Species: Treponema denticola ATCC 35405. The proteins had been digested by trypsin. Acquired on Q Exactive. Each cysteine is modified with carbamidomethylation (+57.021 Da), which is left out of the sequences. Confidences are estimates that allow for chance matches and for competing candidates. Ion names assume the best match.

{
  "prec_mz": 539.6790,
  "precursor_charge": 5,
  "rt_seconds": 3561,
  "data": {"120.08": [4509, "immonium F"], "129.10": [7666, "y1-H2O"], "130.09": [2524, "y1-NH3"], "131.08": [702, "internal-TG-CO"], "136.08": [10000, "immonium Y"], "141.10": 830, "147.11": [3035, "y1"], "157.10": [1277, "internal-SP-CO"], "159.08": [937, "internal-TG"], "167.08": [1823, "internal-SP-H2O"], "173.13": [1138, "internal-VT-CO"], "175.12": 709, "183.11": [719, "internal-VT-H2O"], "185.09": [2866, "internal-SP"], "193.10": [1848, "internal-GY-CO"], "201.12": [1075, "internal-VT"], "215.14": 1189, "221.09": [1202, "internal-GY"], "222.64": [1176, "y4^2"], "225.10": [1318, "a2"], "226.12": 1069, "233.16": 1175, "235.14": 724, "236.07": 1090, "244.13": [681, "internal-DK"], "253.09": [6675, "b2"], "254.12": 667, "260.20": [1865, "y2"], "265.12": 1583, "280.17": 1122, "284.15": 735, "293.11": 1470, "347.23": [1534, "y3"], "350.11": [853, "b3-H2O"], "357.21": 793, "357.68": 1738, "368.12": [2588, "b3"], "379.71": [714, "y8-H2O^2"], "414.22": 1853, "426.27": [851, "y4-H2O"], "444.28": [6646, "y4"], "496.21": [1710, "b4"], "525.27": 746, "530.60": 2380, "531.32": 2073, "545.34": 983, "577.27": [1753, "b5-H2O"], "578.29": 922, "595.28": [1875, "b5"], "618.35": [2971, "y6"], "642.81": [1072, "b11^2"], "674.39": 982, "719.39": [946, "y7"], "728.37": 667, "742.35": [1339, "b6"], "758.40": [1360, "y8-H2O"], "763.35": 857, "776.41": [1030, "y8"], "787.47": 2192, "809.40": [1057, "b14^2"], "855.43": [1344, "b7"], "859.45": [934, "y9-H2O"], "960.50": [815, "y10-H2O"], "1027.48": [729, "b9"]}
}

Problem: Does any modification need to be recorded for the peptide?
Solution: No reportable modification.

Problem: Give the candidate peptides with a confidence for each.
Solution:
1. DHDKVFLGDKEIGYVTTGTSSPSLK [99%]

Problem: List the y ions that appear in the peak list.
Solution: y1, y2, y3, y4, y6, y7 and y8.

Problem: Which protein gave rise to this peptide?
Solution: aminomethyltransferase (gcvT, Q73M82), residues 292 to 316.